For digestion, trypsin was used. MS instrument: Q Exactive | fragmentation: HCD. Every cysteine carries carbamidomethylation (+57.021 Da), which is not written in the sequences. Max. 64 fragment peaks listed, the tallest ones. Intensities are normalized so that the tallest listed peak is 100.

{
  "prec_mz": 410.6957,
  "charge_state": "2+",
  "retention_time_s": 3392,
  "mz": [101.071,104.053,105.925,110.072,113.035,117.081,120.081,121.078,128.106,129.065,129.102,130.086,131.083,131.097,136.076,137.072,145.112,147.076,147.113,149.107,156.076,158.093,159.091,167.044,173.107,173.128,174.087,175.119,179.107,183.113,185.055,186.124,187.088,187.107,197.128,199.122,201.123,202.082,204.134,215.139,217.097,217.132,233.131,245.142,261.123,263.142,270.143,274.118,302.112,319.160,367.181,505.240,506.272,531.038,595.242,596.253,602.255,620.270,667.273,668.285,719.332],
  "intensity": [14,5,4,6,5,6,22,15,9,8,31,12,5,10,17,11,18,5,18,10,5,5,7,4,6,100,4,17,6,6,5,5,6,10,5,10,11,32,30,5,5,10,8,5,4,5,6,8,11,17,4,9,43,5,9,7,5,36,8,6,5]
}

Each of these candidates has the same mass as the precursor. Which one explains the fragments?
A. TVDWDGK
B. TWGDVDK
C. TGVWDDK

It is A, TVDWDGK.

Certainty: 0.99
Peak assignments: a2 at 173.128, y5 at 620.270, y1-18 at 129.102, y2 at 204.134, y1 at 147.113, y3 at 319.160, y1-17 at 130.086, b2 at 201.123, y2-17 at 187.107, y4 at 505.240, imm. W at 159.091, b2-18 at 183.113, y2-18 at 186.124, y5-18 at 602.255, y6 at 719.332